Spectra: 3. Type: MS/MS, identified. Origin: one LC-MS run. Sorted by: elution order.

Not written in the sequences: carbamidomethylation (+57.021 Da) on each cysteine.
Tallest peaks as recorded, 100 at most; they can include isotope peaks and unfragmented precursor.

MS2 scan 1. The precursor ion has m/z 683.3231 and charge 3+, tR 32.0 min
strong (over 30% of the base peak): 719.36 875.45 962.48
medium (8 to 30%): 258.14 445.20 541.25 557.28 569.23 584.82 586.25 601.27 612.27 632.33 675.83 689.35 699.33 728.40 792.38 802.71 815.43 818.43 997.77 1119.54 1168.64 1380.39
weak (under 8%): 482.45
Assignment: IDQEAAASDGQSGVSDELQK
Confidence: probable
Mods: none | Order not shown by the fragments: I1-A7, S8-Q11, D16-K20
Peak assignments:
632.33,y5
719.36,y6 +S
818.43,y7 +V
875.45,y8 +G
962.48,y9 +S
699.33,b7
445.20,internal SDEL

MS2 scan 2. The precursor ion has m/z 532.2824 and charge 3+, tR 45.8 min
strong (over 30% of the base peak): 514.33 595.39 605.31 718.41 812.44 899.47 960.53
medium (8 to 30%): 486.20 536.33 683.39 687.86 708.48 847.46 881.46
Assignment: SLSSM(+15.99)ILEITDELK
Confidence: probable
Mods: oxidation on M5 | Order not shown by the fragments: S1-I6, T10-K14
Peak assignments:
605.31,y5
718.41,y6 +I
847.46,y7 +E
960.53,y8 +L

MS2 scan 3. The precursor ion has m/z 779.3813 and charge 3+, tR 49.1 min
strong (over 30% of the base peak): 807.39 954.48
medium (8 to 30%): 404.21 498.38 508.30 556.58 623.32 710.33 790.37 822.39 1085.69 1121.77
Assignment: SDTIEYILCSSLFPSDFSVR
Confidence: probable
Mods: only the fixed ones | Order not shown by the fragments: S1-I7, L8-L12, F17-R20
Peak assignments:
508.30,y4
623.32,y5 +D
710.33,y6 +S
807.39,y7 +P
404.21,y7^2+
954.48,y8 +F
822.39,b7
790.37,y7-17

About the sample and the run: The biological material was derived from Arabidopsis thaliana. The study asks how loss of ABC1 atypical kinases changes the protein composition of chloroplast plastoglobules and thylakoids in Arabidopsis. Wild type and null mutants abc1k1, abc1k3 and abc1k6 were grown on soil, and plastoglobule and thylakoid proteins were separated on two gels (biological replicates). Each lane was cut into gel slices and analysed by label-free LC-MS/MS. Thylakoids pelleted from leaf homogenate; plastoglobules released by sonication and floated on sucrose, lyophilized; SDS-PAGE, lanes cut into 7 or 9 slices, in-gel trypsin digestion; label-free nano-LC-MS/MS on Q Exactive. Sample conditions: strain: Col-0; time: 2.5 weeks growth; medium: soil, 16 hour photoperiod. The digest was prepared with trypsin. Analysis was carried out on Q Exactive.